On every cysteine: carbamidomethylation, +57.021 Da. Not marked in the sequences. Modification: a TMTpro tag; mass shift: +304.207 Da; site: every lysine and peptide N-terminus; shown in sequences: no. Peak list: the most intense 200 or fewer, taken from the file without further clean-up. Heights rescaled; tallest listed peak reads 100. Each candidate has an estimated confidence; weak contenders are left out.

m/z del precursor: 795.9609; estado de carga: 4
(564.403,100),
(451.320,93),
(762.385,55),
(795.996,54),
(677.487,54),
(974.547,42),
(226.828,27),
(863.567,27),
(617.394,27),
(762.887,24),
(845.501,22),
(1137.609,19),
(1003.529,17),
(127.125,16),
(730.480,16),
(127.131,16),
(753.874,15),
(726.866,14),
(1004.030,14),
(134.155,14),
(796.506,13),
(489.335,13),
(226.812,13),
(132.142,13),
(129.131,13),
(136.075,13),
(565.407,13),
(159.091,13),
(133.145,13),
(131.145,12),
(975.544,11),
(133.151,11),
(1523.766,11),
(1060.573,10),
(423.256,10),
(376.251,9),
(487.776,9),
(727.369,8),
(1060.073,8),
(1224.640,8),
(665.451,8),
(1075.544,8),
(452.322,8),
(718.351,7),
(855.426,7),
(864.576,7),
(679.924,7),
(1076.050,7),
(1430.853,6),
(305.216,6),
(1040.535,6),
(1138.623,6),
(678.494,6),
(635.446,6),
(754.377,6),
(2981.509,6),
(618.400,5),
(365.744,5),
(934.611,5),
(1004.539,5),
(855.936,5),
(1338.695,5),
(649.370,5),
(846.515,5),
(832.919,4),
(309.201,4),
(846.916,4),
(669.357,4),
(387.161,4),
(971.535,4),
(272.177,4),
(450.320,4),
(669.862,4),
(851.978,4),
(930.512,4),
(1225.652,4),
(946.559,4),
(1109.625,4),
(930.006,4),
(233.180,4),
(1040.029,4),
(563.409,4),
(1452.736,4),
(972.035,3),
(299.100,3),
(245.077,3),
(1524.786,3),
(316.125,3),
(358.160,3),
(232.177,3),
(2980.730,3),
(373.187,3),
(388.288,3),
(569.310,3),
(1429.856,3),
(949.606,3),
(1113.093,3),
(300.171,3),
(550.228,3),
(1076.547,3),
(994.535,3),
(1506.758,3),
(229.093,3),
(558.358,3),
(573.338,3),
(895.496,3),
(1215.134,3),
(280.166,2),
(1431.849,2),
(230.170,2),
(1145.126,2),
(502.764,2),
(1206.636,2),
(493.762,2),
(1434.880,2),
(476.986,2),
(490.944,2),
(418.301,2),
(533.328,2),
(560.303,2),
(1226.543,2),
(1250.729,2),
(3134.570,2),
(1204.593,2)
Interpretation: DIANTGLRPVM(ox)TLSSEIIGVQTLK
Probability: 0.90
Next best: none close
Calculated mass: 3179.8085 Da; Precursor mass error: +1.9 ppm; Intensity explained: 34%; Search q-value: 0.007; Order not shown by the fragments: D1-I2, A3-R8, P9-L13, S15-E16, V20-Q21
Fragment annotation:
127.125 → reporter ion
127.131 → reporter ion
129.131 → reporter ion
131.145 → reporter ion
132.142 → reporter ion
133.145 → reporter ion
133.151 → reporter ion
134.155 → reporter ion
305.216 → tag ion
451.320 → y(1)
452.322 → y(1) isotope
533.328 → b(2)
564.403 → y(2)
565.407 → y(2) isotope
573.338 → b(8)++
665.451 → y(3)
851.978 → b(13)++
895.496 → b(14)++
930.006 → b(15)-H2O++
930.512 → b(15)-H2O++ isotope
949.606 → y(6)
994.535 → b(16)-H2O++
1003.529 → b(16)++
1004.030 → b(16)++ isotope
1004.539 → b(16)++ 2nd isotope
1060.073 → b(17)++
1060.573 → b(17)++ isotope
1145.126 → b(19)++

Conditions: The digesting enzyme was trypsin. Acquisition was done on Orbitrap Fusion Lumos.